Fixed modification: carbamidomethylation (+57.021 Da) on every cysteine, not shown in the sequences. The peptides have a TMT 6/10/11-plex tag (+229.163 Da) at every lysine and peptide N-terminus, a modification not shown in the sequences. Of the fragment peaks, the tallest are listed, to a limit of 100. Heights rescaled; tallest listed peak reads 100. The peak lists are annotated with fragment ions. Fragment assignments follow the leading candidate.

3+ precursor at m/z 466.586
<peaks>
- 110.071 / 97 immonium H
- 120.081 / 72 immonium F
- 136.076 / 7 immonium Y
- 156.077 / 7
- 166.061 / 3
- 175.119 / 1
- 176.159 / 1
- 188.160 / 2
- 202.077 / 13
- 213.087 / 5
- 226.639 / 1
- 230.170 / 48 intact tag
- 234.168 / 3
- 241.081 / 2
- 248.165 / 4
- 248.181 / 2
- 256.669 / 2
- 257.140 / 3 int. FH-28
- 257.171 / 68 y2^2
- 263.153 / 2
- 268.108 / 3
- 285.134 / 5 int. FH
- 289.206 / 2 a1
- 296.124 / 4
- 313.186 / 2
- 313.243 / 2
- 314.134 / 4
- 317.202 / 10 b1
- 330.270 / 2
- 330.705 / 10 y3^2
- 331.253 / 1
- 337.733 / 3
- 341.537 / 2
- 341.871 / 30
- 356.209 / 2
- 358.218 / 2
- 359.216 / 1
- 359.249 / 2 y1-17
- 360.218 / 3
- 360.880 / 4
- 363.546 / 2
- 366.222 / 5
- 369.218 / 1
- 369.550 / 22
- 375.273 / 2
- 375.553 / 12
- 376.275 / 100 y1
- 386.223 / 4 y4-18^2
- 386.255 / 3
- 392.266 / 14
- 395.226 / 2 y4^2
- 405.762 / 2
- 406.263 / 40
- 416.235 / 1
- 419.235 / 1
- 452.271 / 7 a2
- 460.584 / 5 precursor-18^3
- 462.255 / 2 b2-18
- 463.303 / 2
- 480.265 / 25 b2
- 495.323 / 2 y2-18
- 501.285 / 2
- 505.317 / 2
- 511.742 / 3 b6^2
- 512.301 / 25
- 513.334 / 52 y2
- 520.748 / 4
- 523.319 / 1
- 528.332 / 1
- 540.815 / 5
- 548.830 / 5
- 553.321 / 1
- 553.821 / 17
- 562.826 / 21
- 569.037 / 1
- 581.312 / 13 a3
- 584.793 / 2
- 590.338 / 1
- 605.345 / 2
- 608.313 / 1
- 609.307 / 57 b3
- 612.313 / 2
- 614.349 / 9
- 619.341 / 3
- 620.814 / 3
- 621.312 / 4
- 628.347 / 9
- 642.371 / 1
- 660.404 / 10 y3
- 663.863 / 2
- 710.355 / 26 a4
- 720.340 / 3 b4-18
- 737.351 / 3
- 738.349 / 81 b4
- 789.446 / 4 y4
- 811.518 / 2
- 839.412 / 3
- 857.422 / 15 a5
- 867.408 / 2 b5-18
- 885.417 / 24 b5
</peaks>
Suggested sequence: SYEEFHK, 0.98
Monoisotopic mass: 1396.7393 Da
Matched intensity: 68%
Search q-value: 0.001
Measured neutral mass: 1396.736 Da
Residues the ladder does not order: none

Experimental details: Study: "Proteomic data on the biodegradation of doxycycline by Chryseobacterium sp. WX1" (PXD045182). Origin (species): Chryseobacterium sp. P567. Proteins were proteolysed with trypsin. Measured on Orbitrap Exploris 480 (HCD).